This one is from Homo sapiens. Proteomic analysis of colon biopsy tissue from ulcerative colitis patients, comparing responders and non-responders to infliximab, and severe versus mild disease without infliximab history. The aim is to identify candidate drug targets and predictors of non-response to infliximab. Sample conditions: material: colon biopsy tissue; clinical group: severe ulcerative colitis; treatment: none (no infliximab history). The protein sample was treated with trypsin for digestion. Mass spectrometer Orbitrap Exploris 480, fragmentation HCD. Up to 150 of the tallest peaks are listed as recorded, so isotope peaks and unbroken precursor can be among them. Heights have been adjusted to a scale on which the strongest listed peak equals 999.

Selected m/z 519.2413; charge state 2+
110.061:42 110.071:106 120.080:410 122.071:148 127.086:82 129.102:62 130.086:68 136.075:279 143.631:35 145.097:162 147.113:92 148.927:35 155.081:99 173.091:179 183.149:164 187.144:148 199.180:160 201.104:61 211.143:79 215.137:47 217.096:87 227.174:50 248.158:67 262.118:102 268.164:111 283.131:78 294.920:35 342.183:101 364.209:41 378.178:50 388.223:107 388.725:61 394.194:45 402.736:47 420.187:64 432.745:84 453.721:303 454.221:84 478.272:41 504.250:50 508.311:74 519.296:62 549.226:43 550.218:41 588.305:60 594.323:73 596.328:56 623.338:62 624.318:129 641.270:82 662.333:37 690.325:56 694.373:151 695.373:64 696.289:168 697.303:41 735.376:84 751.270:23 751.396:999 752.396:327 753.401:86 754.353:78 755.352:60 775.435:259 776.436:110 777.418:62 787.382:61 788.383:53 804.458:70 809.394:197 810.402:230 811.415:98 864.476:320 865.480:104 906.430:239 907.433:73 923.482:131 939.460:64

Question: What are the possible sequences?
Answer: {"MPLFEHYT": 0.99}

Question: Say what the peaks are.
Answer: 110.071 is imm H | 120.080 is imm F | 136.075 is imm Y | 201.104 is a2 | 283.131 is y2 | 342.183 is b3 | 378.178 is b6++ | 420.187 is y3 | 453.721 is y7++ | 454.221 is y7++ 13C | 549.226 is y4 | 696.289 is y5 | 809.394 is y6 | 906.430 is y7 | 907.433 is y7 13C

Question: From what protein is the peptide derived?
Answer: Cytosol aminopeptidase (LAP3, P28838), residues 432 to 439.